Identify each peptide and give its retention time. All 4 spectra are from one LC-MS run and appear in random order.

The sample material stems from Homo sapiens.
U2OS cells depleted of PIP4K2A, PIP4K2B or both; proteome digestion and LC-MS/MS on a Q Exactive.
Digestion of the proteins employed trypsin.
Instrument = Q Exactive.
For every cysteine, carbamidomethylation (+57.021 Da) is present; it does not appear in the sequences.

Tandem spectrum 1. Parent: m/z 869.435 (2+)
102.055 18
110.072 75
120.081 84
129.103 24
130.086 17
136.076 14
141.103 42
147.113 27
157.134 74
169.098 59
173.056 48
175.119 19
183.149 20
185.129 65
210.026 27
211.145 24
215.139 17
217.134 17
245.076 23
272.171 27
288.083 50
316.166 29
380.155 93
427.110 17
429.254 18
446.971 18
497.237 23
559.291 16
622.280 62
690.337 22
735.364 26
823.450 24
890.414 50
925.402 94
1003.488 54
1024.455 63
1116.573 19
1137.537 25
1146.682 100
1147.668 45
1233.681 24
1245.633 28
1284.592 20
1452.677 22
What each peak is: 175.119 y1 | 559.291 y5 | 690.337 y6 | 890.414 y8 | 1003.488 y9 | 1116.573 y10 | 1245.633 y11 | 380.155 b3 | 622.280 b5 | 735.364 b6 | 102.055 E immonium | 110.072 H immonium
Plausible peptides:
1. (ac)-AEHLELLAEMPMVGR (confident, 99%)
Elution time: 143.7 minutes

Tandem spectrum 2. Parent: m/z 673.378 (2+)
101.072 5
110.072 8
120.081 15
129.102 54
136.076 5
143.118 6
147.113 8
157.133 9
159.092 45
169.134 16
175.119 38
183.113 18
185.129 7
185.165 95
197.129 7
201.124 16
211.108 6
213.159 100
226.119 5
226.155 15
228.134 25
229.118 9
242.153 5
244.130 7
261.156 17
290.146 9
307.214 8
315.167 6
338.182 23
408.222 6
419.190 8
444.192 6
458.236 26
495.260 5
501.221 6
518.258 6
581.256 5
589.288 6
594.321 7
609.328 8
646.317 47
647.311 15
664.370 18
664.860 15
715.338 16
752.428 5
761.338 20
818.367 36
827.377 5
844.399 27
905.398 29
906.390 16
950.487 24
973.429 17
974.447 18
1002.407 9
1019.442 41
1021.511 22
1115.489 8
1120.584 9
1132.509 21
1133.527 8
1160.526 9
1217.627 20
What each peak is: 147.113 y1 | 261.156 y2 | 408.222 y3 | 495.260 y4 | 594.321 y5 | 950.487 y9 | 1021.511 y10 | 1120.584 y11 | 609.328 y12++ | 226.155 b2 | 752.428 b8 | 129.102 y1-H2O | 244.130 y2-NH3 | 307.214 b3-H2O | 664.370 precursor-H2O++ | 664.860 precursor-NH3++ | 120.081 F immonium
Plausible peptides:
1. KPVAGALDVSFNK (confident, 99%)
Elution time: 31.9 minutes

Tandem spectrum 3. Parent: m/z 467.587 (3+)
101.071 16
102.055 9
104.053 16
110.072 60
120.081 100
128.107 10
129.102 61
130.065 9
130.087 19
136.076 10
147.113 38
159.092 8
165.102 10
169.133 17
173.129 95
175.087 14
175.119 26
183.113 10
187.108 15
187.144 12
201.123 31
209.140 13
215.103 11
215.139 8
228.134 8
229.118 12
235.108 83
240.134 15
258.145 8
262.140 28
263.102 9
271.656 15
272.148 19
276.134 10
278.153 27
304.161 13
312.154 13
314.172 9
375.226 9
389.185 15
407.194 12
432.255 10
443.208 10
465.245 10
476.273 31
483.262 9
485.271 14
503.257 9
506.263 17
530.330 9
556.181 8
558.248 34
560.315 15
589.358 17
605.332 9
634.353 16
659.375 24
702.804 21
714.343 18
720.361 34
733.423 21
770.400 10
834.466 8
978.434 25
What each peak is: 147.113 y1 | 278.153 y2 | 407.194 y3 | 506.263 y4 | 605.332 y5 | 720.361 y6 | 258.145 b2 | 485.271 b4 | 129.102 y1-H2O | 130.087 y1-NH3 | 389.185 y3-H2O | 240.134 b2-H2O | 102.055 a1 | 101.071 Q immonium | 104.053 M immonium
Plausible peptides:
1. EKQVPVDVVEMK (confident, 99%)
Elution time: 31.7 minutes

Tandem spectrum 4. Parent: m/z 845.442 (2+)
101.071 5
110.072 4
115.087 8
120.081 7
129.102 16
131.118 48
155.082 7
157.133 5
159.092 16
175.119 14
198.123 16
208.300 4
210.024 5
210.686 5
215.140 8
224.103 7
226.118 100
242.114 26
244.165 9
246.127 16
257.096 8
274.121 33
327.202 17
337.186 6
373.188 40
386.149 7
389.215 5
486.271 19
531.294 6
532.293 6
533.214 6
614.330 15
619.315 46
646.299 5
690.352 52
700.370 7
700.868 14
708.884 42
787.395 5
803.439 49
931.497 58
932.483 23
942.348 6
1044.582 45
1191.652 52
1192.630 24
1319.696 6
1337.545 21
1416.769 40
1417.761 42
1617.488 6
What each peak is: 175.119 y1 | 532.293 y5 | 619.315 y6 | 690.352 y7 | 803.439 y8 | 931.497 y9 | 1044.582 y10 | 1191.652 y11 | 1319.696 y12 | 1416.769 y13 | 708.884 y13++ | 274.121 b2 | 646.299 b5 | 700.370 y13-NH3++ | 246.127 a2 | 198.123 int PQ-CO | 226.118 int PQ | 373.188 int PQF | 386.149 int CPQ | 486.271 int PQFL | 614.330 int PQFLQ | 101.071 Q immonium | 120.081 F immonium | 1417.761 y13 M+1
Plausible peptides:
1. LCPQFLQLASANTAR (confident, 99%)
Elution time: 94.9 minutes